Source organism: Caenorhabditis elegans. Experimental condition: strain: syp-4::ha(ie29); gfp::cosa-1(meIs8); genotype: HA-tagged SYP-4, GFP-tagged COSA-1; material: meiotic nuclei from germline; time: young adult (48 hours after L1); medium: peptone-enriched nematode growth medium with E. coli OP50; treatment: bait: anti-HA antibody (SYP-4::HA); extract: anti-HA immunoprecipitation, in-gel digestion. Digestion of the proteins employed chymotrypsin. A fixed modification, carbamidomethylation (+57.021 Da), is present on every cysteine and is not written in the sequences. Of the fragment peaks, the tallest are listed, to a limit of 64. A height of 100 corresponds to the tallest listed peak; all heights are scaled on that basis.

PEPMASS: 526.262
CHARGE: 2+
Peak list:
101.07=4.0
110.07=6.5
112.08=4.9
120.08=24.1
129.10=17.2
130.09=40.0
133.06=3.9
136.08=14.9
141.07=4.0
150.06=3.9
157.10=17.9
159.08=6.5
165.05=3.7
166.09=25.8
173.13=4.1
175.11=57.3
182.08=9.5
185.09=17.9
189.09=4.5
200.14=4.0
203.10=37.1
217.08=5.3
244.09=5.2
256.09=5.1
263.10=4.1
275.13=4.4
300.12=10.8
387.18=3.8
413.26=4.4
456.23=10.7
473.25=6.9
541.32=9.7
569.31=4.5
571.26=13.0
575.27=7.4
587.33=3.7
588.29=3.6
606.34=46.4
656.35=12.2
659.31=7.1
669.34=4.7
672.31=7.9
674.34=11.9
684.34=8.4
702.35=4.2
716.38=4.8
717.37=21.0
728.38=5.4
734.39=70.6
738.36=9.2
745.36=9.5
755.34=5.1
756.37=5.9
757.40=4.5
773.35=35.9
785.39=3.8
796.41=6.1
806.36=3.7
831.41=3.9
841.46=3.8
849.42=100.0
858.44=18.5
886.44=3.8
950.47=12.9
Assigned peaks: 166.09 [y1], 606.34 [y5], 734.39 [y6], 849.42 [y7], 950.47 [y8], 203.10 [b2], 659.31 [b6], 773.35 [b7], 387.18 [b7^2], 886.44 [b8], 717.37 [y6-NH3], 831.41 [y7-H2O], 185.09 [b2-H2O], 300.12 [b3-H2O], 755.34 [b7-H2O], 175.11 [a2], 745.36 [a7], 858.44 [a8], 189.09 [int(TD-CO)], 217.08 [int(TD)], 244.09 [int(DQ)], 456.23 [int(QGRN)], 101.07 [imm Q], 120.08 [imm F]
Peptide candidates: {"TTDQGRNIF": "almost certain"}
Mods: none
Chemical formula: C44H70N14O16
Theoretical neutral mass: 1050.5094 Da
Share of listed intensity explained: 64%
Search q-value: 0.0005
Protein match: Serine protease K12H4.7 (C26B9.5, Q18198)
Protein's organism: Caenorhabditis elegans
Observed mass: 1050.509 Da
Termini: one end was not made by the enzyme
Stretches of unproven order: G5-R6